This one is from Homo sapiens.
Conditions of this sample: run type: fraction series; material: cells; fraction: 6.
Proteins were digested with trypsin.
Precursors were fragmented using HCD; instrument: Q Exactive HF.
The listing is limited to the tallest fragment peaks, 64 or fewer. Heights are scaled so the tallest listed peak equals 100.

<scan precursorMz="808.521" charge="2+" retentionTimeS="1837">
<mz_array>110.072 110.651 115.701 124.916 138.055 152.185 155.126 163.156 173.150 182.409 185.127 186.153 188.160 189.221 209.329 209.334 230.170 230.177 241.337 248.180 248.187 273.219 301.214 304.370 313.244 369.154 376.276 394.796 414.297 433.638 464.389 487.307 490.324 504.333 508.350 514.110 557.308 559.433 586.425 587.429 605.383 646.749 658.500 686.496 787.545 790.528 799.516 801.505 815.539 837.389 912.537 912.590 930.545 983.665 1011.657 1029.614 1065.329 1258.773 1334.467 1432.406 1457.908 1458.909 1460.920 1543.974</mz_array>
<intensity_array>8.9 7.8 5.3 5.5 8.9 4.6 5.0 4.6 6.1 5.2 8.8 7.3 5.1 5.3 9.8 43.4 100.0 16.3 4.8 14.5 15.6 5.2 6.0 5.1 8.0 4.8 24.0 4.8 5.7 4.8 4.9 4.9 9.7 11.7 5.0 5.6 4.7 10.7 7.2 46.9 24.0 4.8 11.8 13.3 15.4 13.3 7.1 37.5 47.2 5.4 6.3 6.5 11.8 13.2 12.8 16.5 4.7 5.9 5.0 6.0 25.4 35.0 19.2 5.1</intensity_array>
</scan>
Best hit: [TMT6plex]-K[TMT6plex]VEPVTQK[TMT6plex]
Conf.: near certain
Mods: a TMT 6/10/11-plex tag on the N-terminus, a TMT 6/10/11-plex tag on K1 and a TMT 6/10/11-plex tag on K8 | Chemical formula: C65[13C]12H133N14[15N]3O19 | Calculated monoisotopic mass: 1615.0277 Da | Explained intensity: 51% | Bonds covered: 7 of 7 | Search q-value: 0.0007 | Source protein: Band 4.1-like protein 2 (EPB41L2, O43491) | Protein positions: 725-732 | Observed mass: 1615.027 Da | Residues the ladder does not order: none
Fragment ions:
230.170 tag ion
376.276 y1
487.307 y2-NH3
504.333 y2
559.433 a1
587.429 b1
605.383 y3
658.500 a2
686.496 b2
787.545 a3
799.516 prec-H2O^2
801.505 y5
815.539 b3
912.537 y6-H2O
912.590 b4
930.545 y6
983.665 a5
1011.657 b5
1029.614 y7